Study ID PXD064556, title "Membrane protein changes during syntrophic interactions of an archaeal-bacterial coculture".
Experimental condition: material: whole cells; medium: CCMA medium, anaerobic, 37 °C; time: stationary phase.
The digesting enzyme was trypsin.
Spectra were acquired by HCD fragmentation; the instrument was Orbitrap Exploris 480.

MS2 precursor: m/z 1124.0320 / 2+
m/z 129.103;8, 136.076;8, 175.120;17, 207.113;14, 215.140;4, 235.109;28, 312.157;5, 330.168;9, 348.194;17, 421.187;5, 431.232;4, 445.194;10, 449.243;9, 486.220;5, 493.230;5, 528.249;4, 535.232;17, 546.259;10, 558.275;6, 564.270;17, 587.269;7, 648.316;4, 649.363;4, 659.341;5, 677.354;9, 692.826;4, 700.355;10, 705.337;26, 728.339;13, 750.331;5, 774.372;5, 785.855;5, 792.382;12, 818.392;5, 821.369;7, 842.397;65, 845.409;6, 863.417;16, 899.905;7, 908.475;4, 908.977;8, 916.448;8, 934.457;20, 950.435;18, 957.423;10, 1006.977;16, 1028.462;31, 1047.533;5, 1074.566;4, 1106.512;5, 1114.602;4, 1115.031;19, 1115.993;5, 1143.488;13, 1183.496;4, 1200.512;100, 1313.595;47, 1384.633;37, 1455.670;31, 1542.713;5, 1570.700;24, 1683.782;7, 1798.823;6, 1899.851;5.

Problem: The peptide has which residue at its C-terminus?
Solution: Residue: arginine (R).

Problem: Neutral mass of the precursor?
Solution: 2246.049 Da, obtained as 2 × (m/z − 1.00728).

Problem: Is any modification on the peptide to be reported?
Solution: Nope.

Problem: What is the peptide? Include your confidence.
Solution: AYLTDLDAAIGDADHGINMDR
Probability: 99%
Next best: n/a

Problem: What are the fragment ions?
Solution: immonium Y = 136.076, y1 = 175.120, a2 = 207.113, int. LT = 215.140, b2 = 235.109, int. LTD-H2O = 312.157, int. LTD = 330.168, b3 = 348.194, y3 = 421.187, b4-H2O = 431.232, int. TDLD = 445.194, b4 = 449.243, int. YLTD = 493.230, y4 = 535.232, b5-H2O = 546.259, b5 = 564.270, y5 = 648.316, a6 = 649.363, b6-H2O = 659.341, b6 = 677.354, y13++ = 692.826, y6 = 705.337, y14++ = 728.339, b7-H2O = 774.372, y15++ = 785.855, b7 = 792.382, y7 = 842.397, b8-H2O = 845.409, b8 = 863.417, y17++ = 899.905, b9-H2O = 916.448, b9 = 934.457, y18++ = 950.435, y8 = 957.423, y19++ = 1006.977, y9 = 1028.462, b10 = 1047.533, prec-H2O++ = 1115.031, y10 = 1143.488, y11 = 1200.512, y12 = 1313.595, y13 = 1384.633, y14 = 1455.670, b15 = 1542.713, y15 = 1570.700, y16 = 1683.782, y17 = 1798.823, y18 = 1899.851

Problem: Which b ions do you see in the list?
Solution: b2, b3, b4, b5, b6, b7, b8, b9, b10 and b15.

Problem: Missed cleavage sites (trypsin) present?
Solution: Missed cleavages: none.